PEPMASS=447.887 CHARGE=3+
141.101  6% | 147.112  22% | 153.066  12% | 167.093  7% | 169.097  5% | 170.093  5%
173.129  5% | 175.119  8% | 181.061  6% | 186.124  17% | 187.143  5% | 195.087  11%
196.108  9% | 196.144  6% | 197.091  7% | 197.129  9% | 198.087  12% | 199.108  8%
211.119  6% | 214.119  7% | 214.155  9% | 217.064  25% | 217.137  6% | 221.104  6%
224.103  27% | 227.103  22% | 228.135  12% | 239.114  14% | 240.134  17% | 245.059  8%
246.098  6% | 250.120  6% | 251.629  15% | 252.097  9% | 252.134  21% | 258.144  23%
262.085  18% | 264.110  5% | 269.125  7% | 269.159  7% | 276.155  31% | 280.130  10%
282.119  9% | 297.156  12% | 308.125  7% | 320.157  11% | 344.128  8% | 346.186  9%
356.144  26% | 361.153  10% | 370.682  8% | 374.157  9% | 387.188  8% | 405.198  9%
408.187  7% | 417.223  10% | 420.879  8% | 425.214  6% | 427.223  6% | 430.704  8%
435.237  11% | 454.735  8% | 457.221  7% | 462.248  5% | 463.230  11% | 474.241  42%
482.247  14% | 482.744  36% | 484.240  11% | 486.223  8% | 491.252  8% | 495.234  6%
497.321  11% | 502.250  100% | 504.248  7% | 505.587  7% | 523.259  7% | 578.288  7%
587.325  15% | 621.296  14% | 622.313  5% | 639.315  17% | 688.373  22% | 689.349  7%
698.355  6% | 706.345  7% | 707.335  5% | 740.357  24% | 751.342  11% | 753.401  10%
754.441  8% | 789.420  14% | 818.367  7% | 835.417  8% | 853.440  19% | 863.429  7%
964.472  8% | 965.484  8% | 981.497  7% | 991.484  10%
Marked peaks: y1+ +K (147.112); y2+ +E (276.155); y3+ +E (405.198); y4+ +P (502.250); y4++ (251.629); y5+ +H (639.315); y5++ (320.157); y6+ +T (740.357); y6++ (370.682); y7+ +L (853.440); y7++ (427.223); y8+ +Q (981.497); y8++ (491.252); b2+ +M[+15.9949]N (262.085); b3+ +V (361.153); y2-H2O+ (258.144); y3-H2O+ (387.188); y4-H2O+ (484.240); y5-H2O+ (621.296); y8-NH3+ (964.472); y8-H2O++ (482.247); y8-NH3++ (482.744); b2-CH4SO+ (198.087); b2-NH3+ (245.059); b3-CH4SO+ (297.156); b3-NH3+ (344.128); b4-CH4SO+ (425.214); internal-PEE (356.144); y8-NH3+ M+1 (965.484)
Plausible peptides:
#1 M[+15.9949]NVQLTHPEEK (prob. 99%)
Monoisotopic mass: 1340.6395 Da
Cleavages seen: 9 of 10
From protein: SoxAX cytochrome complex subunit A (soxA, Q1LHT4)
Protein's organism: Cupriavidus metallidurans
Precursor neutral mass: 1340.639 Da

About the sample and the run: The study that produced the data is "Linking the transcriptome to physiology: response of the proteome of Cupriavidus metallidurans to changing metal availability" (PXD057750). The sample is from Cupriavidus metallidurans CH34. The sample: medium: Tris-buffered mineral salt medium with sodium gluconate. Peptides were generated by digestion with trypsin. Spectra were acquired by HCD fragmentation; the instrument was Orbitrap Exploris 480.